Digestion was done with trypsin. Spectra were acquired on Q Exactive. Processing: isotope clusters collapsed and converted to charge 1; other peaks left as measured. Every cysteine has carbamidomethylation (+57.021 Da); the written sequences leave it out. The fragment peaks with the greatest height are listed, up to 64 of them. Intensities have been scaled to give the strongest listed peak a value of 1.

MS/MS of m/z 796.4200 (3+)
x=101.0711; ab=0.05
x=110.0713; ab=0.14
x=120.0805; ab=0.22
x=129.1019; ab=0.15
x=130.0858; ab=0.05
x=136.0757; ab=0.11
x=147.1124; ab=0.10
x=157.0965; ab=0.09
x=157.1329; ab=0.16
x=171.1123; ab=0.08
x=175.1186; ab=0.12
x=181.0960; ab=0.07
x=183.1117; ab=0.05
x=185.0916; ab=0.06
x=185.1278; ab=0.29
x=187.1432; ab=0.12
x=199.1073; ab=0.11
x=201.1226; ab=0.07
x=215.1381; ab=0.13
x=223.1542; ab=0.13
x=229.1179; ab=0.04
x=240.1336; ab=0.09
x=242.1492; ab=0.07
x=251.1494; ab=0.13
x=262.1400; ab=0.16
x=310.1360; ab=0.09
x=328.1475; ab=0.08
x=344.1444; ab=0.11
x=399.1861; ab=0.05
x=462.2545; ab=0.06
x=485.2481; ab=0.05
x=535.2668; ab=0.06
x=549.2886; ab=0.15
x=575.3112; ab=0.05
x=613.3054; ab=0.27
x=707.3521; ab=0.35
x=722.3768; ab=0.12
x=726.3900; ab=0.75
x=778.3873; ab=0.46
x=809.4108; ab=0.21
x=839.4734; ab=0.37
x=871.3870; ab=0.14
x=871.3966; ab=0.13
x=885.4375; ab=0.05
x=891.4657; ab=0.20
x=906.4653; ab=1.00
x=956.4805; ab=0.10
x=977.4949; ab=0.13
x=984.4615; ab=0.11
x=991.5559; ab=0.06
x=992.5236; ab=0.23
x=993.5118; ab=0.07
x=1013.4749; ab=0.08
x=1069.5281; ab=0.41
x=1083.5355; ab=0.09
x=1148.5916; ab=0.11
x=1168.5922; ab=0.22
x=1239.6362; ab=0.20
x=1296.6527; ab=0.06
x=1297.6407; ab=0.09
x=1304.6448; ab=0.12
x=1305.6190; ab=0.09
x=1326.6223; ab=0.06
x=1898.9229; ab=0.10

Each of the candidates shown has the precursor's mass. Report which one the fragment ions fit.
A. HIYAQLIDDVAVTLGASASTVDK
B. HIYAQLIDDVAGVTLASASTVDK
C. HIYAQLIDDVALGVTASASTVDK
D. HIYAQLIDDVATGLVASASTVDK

B, i.e. HIYAQLIDDVAGVTLASASTVDK. b and y ions that find a matching peak: 15 for A, 18 for B, 15 for C and 15 for D.

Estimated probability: 99%
Assigned peaks: {"101.0711": "Q immonium", "110.0713": "H immonium", "129.1019": "y1-H2O+", "130.0858": "y1-NH3+", "136.0757": "Y immonium", "147.1124": "y1+", "157.0965": "internal-GV", "157.1329": "internal-LA-CO", "171.1123": "internal-VA", "183.1117": "internal-VT-H2O", "185.1278": "internal-LA", "187.1432": "internal-TL-CO", "201.1226": "internal-VT", "215.1381": "internal-TL", "223.1542": "a2+", "229.1179": "internal-ID", "242.1492": "internal-QL", "251.1494": "b2+", "262.1400": "y2+", "344.1444": "internal-IDD", "462.2545": "y4+", "485.2481": "b4+", "535.2668": "b9++", "549.2886": "y5+", "613.3054": "b5+", "707.3521": "y7+", "726.3900": "b6+", "778.3873": "y8+", "839.4734": "b7+", "891.4657": "y9+", "992.5236": "y10+", "1069.5281": "b9+", "1168.5922": "b10+", "1239.6362": "b11+", "1296.6527": "b12+"}